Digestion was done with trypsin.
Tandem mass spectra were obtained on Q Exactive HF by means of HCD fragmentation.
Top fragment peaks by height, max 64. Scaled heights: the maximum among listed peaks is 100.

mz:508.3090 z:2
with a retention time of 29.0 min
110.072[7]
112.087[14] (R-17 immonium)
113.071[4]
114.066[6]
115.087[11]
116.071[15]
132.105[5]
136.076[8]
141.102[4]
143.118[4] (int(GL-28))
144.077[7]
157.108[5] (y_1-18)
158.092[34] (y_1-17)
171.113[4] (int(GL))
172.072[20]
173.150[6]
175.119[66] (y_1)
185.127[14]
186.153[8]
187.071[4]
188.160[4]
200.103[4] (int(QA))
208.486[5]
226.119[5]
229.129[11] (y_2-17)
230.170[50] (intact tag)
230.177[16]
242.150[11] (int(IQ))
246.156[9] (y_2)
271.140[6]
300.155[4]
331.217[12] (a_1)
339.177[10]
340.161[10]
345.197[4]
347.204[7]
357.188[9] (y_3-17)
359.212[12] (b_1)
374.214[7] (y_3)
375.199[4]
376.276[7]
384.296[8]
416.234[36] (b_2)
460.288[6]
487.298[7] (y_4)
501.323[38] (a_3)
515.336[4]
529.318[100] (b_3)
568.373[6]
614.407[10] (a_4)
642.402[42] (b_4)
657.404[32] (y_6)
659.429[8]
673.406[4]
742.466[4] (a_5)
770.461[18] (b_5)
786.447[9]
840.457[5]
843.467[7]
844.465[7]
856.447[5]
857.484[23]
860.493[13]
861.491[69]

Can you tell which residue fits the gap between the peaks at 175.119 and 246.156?
The spacing of 71.037 matches alanine (A), whose residue mass is 71.037.

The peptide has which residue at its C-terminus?
Arginine, written R.

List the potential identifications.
{"[TMT6plex]-EGLIQAR": "99%"}

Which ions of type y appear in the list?
y1, y2, y3, y4 and y6.

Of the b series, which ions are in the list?
b1, b2, b3, b4 and b5.

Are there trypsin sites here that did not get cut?
Zero.